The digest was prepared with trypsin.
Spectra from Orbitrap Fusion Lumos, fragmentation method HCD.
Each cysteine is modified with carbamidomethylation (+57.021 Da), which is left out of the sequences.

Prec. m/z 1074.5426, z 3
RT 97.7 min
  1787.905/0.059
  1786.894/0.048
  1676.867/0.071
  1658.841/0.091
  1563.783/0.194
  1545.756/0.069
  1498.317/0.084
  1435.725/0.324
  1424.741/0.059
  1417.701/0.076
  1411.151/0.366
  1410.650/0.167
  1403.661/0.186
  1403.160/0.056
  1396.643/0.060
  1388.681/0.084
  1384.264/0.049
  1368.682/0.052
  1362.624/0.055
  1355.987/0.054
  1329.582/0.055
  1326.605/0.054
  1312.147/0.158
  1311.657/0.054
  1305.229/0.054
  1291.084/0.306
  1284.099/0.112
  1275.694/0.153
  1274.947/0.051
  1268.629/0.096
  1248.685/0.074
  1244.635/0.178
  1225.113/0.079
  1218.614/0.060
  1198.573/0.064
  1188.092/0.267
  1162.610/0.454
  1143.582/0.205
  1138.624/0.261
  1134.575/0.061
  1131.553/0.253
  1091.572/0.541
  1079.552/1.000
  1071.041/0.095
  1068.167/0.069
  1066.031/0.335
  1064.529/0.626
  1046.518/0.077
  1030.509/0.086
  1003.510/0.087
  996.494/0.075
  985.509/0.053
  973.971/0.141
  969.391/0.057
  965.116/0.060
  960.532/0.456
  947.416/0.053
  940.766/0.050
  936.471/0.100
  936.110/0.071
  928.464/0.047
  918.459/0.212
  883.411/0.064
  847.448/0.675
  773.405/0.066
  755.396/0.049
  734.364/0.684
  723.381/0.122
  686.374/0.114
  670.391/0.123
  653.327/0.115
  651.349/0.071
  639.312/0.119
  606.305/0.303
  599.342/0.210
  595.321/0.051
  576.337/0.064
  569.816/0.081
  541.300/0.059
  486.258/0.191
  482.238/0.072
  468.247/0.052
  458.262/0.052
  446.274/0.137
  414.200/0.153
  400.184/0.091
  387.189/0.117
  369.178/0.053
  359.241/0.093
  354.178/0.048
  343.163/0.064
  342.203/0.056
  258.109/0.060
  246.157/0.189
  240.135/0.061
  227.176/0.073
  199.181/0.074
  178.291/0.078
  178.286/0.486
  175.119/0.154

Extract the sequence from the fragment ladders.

The neutral mass is 3220.606 Da for the 3+ precursor at m/z 1074.5426.

In the y series, reading runs from the C-terminus and begins at water plus a proton (19.018):
y1 175.119: +156.101 = R
y2 246.157: +71.038 = A
y3 359.241: +113.084 = L/I
y4 446.274: +87.033 = S
y5 606.305: +160.031 = C(+57.02)
y6 734.364: +128.059 = Q
y7 847.448: +113.084 = L/I
y8 960.532: +113.084 = L/I
y9 1091.572: +131.040 = M
y10 1162.610: +71.038 = A
y11 1275.694: +113.084 = L/I
y12 1435.725: +160.031 = C(+57.02)
y13 1563.783: +128.058 = Q
y14 1676.867: +113.084 = L/I
MH+ minus the last y ion: 1544.75 = an open gap

b series (read from the N-terminus; start 1.007, a proton):
b(n) 387.189: +386.182 = an open gap
b(n) 486.258: +99.069 = V
b(n) 599.342: +113.084 = L/I
b(n) 686.374: +87.032 = S
b(n) 773.405: +87.031 = S
b(n) 936.471: +163.066 = Y
b(n) 1064.529: +128.058 = Q
b(n) 1417.701: +353.172 = an open gap
b(n) 1545.756: +128.055 = Q
b(n) 1658.841: +113.085 = L/I
b(n) 1786.894: +128.053 = Q

That gives <386.182>VLSSYQ<353.172>QLQCLAMLLQCSLAR; these steps do not settle the rest. Mass does not tell L from I, so L stands for either.

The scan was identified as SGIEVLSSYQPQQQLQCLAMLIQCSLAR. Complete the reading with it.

386.182 Da is SGIE, whose residues add up to 386.180.
353.172 Da is PQQ, whose residues add up to 353.170.
Whole peptide: calculated 3220.604 Da, measured 3220.606.

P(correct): 99%
Identified fragments: 1079.55 [y18^2], 734.36 [y6], 847.45 [y7], 1064.53 [b10], 1091.57 [y9], 960.53 [y8], 1162.61 [y10], 1435.73 [y12], 606.31 [y5], 918.46 [b9-H2O], 599.34 [b6], 1143.58 [y19^2], 1563.78 [y13], 486.26 [b5], 246.16 [y2], 1312.15 [y22^2], 175.12 [y1], 1275.69 [y11], 446.27 [y4], 723.38 [int(PQQQLQ)], 387.19 [b4], 686.37 [b7], 936.47 [b9], 1268.63 [y21^2], 1071.04 [y18-NH3^2], 359.24 [y3], 1658.84 [b15], 1225.11 [y20^2], 1046.52 [b10-H2O], 1417.70 [b13], 199.18 [int(LI-CO)], 227.18 [int(LI)], 482.24 [int(QPQQ)], 1676.87 [y14], 1545.76 [b14], 773.41 [b8], 240.14 [b3-H2O], 1134.58 [y19-H2O^2], 1787.91 [y15-NH3], 342.20 [int(IEV)], 369.18 [b4-H2O], 1368.68 [y23^2], 468.25 [b5-H2O], 458.26 [a5], 595.32 [int(PQQQL)], 755.40 [b8-H2O], 354.18 [int(QPQ)], 1786.89 [b16]